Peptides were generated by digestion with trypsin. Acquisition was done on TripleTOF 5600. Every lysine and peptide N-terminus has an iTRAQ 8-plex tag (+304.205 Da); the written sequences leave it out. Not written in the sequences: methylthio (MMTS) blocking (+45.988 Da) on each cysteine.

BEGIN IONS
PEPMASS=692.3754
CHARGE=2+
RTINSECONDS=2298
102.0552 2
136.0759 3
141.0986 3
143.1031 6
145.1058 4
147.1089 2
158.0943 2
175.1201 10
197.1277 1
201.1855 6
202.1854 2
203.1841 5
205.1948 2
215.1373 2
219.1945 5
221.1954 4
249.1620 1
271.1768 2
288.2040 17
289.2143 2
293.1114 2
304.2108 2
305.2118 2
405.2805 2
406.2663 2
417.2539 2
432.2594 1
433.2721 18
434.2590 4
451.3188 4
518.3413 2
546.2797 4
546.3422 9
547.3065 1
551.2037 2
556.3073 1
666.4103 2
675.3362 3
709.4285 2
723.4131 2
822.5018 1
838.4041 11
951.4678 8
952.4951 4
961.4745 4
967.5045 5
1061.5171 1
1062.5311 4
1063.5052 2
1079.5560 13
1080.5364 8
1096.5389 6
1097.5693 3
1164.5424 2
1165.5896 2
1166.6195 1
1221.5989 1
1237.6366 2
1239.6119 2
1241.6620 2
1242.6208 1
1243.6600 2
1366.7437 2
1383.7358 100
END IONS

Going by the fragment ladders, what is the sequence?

The uncharged mass of the precursor at m/z 692.3754 (2+) is 1382.736 Da.

The y series is read from the C-terminus and starts from water plus a proton (19.018):
y1 175.1201: +156.1023 = R
y2 288.2040: +113.0839 = L/I
y3 417.2539: +129.0499 = E
y4 546.2797: +129.0258 = E
y5 675.3362: +129.0565 = E
y6 838.4041: +163.0679 = Y
From the final y ion to the full peptide (MH+): 545.34 = a gap that may be L/I + Q, after taking off the terminal +304.21 (this step gives no order)

b ladder, starting at 1.007 for a proton, read from the N-terminus:
b1 433.2721: +432.2648 = Q with the terminal +304.21
b3 709.4285: +276.1564 = a gap that may be L/I + Y (this step gives no order)
b5 967.5045: +258.0760 = tentatively E + E
b6 1096.5389: +129.0344 = E
Remaining mass between the last b ion and MH+ - H2O: 269.19 = a gap that may be L/I + R (this step gives no order)

Joining the ladders at b 433.2721 and y 838.4041: 113.07 = L/I

This spectrum was matched to QLYEEEIR, which has a computed mass of 1382.735 Da. The ladders do not distinguish L from I.

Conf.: very strong
Matched peaks:
- y1, 175.1201
- y2, 288.2040
- y3, 417.2539
- y4, 546.2797
- y5, 675.3362
- y6, 838.4041
- y7, 951.4678
- b1, 433.2721
- b3, 709.4285
- b5, 967.5045
- b6, 1096.5389
- y1-NH3, 158.0943
- y2-NH3, 271.1768
- a1, 405.2805
- internal YEEE, 551.2037
- imm E, 102.0552
- imm Y, 136.0759
- tag ion, 305.2118